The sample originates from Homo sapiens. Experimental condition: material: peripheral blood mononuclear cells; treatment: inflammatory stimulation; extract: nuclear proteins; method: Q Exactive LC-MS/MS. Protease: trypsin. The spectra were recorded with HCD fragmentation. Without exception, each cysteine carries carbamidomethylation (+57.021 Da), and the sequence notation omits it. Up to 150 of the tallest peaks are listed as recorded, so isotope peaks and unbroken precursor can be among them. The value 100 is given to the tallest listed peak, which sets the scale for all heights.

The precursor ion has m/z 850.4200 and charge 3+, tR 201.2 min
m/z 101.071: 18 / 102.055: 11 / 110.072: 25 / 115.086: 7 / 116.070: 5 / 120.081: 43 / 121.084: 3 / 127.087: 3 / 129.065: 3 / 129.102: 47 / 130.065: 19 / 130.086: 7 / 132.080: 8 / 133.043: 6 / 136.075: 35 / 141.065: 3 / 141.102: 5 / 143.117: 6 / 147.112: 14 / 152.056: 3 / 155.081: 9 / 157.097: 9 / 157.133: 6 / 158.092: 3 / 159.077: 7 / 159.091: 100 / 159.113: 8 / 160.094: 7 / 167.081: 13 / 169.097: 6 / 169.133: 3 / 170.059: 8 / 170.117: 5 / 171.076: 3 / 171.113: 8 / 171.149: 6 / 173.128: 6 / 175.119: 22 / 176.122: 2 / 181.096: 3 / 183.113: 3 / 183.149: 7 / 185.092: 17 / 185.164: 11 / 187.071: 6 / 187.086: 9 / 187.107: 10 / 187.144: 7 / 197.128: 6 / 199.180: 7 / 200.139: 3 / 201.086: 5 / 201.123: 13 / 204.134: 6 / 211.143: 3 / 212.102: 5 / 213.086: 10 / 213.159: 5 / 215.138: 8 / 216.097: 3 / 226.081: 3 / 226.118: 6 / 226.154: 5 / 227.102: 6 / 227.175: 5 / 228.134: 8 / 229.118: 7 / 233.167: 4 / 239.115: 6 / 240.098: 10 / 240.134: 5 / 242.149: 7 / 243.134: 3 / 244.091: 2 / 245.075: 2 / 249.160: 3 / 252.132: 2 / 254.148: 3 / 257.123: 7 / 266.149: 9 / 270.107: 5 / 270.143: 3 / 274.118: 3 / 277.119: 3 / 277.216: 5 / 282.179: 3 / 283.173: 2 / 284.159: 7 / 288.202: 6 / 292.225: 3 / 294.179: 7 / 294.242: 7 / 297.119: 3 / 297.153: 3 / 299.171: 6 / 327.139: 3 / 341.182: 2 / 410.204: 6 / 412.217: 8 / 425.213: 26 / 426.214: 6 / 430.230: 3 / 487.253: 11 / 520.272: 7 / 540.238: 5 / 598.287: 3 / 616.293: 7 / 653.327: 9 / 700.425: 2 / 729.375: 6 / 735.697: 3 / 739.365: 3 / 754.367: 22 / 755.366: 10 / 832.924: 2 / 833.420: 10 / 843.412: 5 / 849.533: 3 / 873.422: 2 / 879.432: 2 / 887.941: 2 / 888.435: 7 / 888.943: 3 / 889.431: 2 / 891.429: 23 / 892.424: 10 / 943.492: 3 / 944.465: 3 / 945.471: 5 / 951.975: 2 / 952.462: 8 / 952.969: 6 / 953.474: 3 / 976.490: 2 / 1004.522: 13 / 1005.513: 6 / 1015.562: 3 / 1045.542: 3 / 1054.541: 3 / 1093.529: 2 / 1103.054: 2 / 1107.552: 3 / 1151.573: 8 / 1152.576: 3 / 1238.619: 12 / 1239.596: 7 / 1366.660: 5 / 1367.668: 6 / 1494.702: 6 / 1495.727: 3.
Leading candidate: ASWPSVQQGLQQ[Deamidated]SFLHTLDSYR (tentative, 45%); ASWPSVQQGLQ[Deamidated]QSFLHTLDSYR (tentative, 40%); ASWPSVQQ[Deamidated]GLQQSFLHTLDSYR (speculative, 10%); ASWPSVQ[Deamidated]QGLQQSFLHTLDSYR (speculative, 5%)
The site of the modification is ambiguous.
From protein: DNA damage-binding protein 2 (DDB2, Q92466)
Protein's organism: Homo sapiens
Precursor neutral mass: 2548.238 Da
Assignments (best match): 159.091 immonium W | 120.081 immonium F | 136.075 immonium Y | 425.213 y3 | 110.072 immonium H | 891.429 y7 | 175.119 y1 | 754.367 y6 | 101.071 immonium Q | 185.092 internal PS | 167.081 internal PS-H2O | 1004.522 y8 | 201.123 internal LD-CO | 1238.619 y10 | 187.107 internal SV | 755.366 y6 13C | 833.420 y14++ | 653.327 y5 | 266.149 internal PSV-H2O | 157.097 internal PS-CO | 952.462 y16-H2O++ | 1151.573 y9 | 412.217 internal PSVQ | 159.113 internal SV-CO | 215.138 internal TL | 171.113 internal GL | 228.134 internal VQ | 160.094 immonium W 13C | 242.149 internal LQ | 257.123 internal QQ | 187.144 internal TL-CO | 159.077 b2 | 284.159 internal PSV | 229.118 internal LD | 1239.596 y21++ | 888.435 y15-H2O++ | 197.128 internal TL-H2O | 1367.668 y11 | 426.214 y3 13C | 299.171 internal QGL | 1005.513 b18++ | 143.117 internal GL-CO | 169.097 internal SV-H2O | 952.969 y16-H2O++ 13C | 239.115 internal HT | 540.238 y4 | 158.092 y1-NH3 | 121.084 immonium F 13C | 141.065 b2-H2O | 327.139 b3-H2O | 888.943 y15-H2O++ 13C | 1054.541 b10 | 200.139 internal VQ-CO | 274.118 internal SW | 739.365 y12-H2O++ | 1152.576 y9 13C | 1495.727 y12 | 953.474 y16-H2O++ 13C2 | 873.422 y7-H2O | 176.122 y1 13C | 1103.054 y19++